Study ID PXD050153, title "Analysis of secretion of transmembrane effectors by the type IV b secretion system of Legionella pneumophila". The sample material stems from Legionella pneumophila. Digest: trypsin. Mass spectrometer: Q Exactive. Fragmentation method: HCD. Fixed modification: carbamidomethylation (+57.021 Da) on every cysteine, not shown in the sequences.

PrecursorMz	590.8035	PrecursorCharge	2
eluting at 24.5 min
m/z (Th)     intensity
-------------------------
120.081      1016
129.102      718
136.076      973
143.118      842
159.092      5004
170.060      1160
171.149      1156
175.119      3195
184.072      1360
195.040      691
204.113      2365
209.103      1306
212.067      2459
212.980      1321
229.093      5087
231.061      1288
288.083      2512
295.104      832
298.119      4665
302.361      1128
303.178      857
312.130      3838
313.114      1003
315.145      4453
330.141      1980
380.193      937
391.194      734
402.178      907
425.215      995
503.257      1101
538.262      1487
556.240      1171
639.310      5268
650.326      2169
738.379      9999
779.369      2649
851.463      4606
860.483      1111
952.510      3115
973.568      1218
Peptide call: NNTIVTFTDR (prob. 0.99)
Monoisotopic mass: 1179.5884 Da
Precursor mass error: +3.4 ppm
Bonds covered: 7 of 9
Protein match: Small ribosomal subunit protein uS11 (rpsK, Q5ZYM0)
Residues: 31-40
Observed mass: 1179.592 Da
Peptide ends: one end was not made by the enzyme
Order not shown by the fragments: T8-D9
Fragment ions: [(175.12, "y1"), (391.19, "y3"), (538.26, "y4"), (639.31, "y5"), (738.38, "y6"), (851.46, "y7"), (952.51, "y8"), (229.09, "b2"), (330.14, "b3"), (212.07, "b2-NH3"), (312.13, "b3-H2O"), (313.11, "b3-NH3"), (425.22, "b4-H2O"), (120.08, "imm. F")]